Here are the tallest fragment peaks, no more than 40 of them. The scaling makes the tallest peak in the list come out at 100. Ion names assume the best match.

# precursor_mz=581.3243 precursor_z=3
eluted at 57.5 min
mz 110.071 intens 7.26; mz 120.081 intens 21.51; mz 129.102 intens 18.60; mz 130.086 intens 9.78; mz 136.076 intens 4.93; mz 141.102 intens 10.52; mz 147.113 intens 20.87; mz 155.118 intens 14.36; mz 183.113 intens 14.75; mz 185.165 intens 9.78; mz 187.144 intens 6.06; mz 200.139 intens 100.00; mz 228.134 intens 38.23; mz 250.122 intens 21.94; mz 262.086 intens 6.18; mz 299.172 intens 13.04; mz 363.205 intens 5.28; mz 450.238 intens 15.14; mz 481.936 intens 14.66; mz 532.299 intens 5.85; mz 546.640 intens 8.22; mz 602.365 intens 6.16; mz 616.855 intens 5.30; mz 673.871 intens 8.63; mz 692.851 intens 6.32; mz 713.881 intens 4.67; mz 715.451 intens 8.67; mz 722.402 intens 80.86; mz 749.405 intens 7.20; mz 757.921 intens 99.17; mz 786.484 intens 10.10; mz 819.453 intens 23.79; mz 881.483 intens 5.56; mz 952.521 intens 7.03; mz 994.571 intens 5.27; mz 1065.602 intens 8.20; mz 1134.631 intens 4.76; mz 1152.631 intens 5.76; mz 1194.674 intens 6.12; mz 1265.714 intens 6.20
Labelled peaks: 129.10 is y_1-H2O | 130.09 is y_1-NH3 | 147.11 is y_1 | 200.14 is a_2 | 228.13 is b_2 | 250.12 is y_2 | 299.17 is b_3 | 363.21 is y_3 | 450.24 is y_4 | 481.94 is y_13+++ | 616.86 is y_11++ | 673.87 is y_12++ | 722.40 is y_13++ | 749.41 is y_14-NH3++ | 757.92 is y_14++
Proposed sequence: NIAPNISRAEIISLCK
Posterior probability: 99%
Competing matches: none in contention
Mass error: -2.6 ppm
Share of listed intensity explained: 68%
Backbone bonds with an ion: 8 of 15
Precursor neutral mass: 1740.951 Da

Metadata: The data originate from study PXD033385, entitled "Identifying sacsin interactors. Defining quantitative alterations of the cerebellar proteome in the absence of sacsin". The study's record names Homo sapiens and Mus musculus. The sample: strain: C57BL/6; material: cerebellum; genotype: wild type; extract: whole tissue lysate (8 M urea); method: Orbitrap Exploris 480. Proteins were subjected to digestion with trypsin. Tandem mass spectra were obtained by HCD.